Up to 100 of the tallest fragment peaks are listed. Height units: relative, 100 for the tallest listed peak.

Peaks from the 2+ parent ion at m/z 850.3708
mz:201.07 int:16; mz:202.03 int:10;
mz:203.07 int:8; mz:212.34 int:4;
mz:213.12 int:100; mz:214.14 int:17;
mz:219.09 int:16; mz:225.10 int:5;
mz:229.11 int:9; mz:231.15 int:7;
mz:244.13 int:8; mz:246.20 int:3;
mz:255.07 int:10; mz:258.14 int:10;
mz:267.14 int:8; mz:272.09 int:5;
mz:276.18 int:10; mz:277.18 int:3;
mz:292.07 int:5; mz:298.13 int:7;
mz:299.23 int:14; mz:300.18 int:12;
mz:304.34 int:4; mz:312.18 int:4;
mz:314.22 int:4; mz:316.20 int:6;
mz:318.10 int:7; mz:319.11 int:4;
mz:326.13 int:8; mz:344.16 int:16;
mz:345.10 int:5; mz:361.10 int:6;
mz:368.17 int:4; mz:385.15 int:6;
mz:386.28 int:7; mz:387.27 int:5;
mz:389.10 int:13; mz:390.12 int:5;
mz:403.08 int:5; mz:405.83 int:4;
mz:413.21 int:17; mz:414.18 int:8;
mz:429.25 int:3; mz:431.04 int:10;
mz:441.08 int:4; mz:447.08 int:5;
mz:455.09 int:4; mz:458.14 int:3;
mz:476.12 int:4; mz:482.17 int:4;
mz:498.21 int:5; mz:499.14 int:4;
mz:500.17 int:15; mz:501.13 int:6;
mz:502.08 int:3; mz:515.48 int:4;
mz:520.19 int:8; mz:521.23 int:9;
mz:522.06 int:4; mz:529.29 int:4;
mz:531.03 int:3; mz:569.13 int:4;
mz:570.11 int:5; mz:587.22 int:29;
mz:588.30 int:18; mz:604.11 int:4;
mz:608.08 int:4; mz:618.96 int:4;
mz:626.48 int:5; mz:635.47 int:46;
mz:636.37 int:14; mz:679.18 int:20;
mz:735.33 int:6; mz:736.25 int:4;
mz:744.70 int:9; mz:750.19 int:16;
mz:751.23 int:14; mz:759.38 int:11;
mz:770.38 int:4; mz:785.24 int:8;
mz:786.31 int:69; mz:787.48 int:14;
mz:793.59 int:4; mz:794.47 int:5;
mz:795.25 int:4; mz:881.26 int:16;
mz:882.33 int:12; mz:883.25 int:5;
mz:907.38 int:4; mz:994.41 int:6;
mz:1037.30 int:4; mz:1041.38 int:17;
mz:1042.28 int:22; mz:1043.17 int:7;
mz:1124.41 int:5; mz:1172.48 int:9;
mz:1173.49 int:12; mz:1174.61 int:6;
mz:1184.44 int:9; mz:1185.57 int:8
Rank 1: IVMSPMC[Carbamidomethyl]MYSSHEK, probability 99%
Chemical formula: C71H114N18O22S4; Error: +1.9 ppm; Cleavages seen: 10 of 13; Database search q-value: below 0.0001; Source protein: NADPH dehydrogenase (namA, P54550); Location: 20-33; Protein's organism: Bacillus subtilis; Neutral mass: 1698.727 Da
Peaks accounted for: b_2 (213.12), y_2-H2O (258.14), y_2 (276.18), a_3 (316.20), b_3-H2O (326.13), b_3 (344.16), y_3 or b_4-H2O (413.21), b_4 (431.04), y_4-H2O (482.17), y_4 (500.17), y_4+i (501.13), y_8(2+) (521.23), y_5 (587.22), y_10(2+) (635.47), y_6 (750.19), y_7 (881.26), y_8 (1041.38), y_9 (1172.48)

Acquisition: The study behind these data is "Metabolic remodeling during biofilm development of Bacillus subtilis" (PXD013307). Derived from Bacillus subtilis subsp. subtilis NCIB 3610 = ATCC 6051 = DSM 10. Sample details: strain: NCIB 3610; material: pellicle biofilm cells; time: 32 h. For digestion, trypsin was used. Peptides were fragmented with HCD. Fragment masses are of low resolution, good to about 0.5 m/z.